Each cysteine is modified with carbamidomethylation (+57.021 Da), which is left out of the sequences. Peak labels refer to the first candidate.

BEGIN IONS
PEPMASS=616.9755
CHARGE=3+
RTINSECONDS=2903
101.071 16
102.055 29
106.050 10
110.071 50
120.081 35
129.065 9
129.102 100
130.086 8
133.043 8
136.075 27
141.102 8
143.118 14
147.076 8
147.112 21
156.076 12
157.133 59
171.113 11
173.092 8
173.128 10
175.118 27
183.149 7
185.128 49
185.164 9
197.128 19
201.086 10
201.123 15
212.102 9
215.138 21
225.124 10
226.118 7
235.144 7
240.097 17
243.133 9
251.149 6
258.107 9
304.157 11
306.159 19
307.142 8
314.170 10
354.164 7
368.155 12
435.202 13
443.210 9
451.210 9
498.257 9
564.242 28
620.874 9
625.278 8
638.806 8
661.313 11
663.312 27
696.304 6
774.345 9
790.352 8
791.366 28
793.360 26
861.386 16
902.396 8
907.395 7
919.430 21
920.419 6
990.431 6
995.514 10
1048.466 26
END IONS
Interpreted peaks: immonium H 110.071, immonium F 120.081, y1-H2O 129.102, y1-NH3 130.086, immonium C(cam) 133.043, immonium Y 136.075, y1 147.112, y2 307.142, y5 625.278, y6 696.304, y7 793.360, y8 907.395
Sequences that fit:
* KLTALDYHNPAGFNCK | 0.90
Formula: C82H125N23O24S; Theoretical neutral mass: 1847.8989 Da; Matched intensity: 29%; Protein's organism: Homo sapiens; Neutral mass: 1847.905 Da; Order not fixed by the main ion series: K1-H8, G12-N14
Apparently also in the isolation window: ALEQQVEEMR [z=2] - y1 175.118, b2 185.128, y2 306.159, b3 314.170, y3 435.202, y4 564.242, y5 663.312, y6 791.366, y7 919.430, y8 1048.466

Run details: Sampled organism(s): Homo sapiens. The sample: material: cells; treatment: bait: FLAG-S-USP46; extract: tandem affinity purification (anti-FLAG then S-protein). The peptides result from digestion with trypsin. Mass spectrometer: Q Exactive. Fragmentation method: HCD.